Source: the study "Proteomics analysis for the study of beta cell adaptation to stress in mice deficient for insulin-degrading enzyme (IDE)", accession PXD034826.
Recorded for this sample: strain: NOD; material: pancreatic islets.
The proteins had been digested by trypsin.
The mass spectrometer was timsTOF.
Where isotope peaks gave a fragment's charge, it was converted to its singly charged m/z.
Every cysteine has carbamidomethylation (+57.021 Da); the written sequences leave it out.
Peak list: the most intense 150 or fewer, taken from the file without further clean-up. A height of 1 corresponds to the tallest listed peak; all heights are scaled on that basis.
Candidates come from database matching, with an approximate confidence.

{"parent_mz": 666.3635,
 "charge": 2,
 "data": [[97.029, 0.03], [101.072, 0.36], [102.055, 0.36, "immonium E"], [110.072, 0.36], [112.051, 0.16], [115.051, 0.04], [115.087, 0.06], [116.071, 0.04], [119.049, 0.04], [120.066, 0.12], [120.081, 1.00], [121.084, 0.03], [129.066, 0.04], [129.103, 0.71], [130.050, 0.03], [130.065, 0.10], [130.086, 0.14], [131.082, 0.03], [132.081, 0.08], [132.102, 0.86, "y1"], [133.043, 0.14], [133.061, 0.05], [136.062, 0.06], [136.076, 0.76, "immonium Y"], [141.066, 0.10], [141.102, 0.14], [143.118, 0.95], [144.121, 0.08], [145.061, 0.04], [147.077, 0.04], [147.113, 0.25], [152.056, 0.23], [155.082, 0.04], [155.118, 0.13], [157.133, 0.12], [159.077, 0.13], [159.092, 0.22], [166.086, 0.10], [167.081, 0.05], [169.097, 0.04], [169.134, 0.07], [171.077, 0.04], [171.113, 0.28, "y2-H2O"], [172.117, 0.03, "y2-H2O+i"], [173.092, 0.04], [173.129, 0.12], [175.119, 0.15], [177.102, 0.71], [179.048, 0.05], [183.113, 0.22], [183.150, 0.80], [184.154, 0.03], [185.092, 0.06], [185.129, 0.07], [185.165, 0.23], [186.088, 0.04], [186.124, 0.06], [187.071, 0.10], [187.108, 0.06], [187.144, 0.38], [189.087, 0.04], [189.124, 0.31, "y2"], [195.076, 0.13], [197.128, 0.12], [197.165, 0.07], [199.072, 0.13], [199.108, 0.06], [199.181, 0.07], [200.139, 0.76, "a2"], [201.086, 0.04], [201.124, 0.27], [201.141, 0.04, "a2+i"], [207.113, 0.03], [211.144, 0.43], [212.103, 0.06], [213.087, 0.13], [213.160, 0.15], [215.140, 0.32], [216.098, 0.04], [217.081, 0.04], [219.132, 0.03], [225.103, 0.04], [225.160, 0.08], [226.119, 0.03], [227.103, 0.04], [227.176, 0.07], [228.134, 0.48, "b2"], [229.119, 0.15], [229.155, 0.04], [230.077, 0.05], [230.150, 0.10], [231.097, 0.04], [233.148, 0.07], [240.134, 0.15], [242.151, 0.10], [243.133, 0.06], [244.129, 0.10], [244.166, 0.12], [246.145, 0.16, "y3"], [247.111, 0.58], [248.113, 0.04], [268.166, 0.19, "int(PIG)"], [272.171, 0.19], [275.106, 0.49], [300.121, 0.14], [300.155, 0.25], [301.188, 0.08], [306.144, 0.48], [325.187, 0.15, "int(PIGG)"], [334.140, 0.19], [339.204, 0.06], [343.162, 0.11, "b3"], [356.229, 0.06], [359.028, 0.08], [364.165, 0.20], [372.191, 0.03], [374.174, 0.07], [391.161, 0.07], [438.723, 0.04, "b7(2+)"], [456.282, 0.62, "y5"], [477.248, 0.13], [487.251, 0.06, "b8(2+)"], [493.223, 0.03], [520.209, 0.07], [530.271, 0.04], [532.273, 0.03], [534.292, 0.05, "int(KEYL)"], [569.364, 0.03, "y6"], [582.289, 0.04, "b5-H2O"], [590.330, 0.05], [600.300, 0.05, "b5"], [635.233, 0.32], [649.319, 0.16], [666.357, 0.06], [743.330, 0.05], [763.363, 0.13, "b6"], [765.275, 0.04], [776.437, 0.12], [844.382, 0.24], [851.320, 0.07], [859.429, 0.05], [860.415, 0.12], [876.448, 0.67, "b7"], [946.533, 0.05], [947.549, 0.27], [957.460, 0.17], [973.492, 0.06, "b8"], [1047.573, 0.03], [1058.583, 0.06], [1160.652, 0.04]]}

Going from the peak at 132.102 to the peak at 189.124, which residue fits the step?
Taking the difference yields 57.022, in agreement with glycine (G), residue mass 57.021.

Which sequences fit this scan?
NLDKEYLPIGGL (prob. 0.99)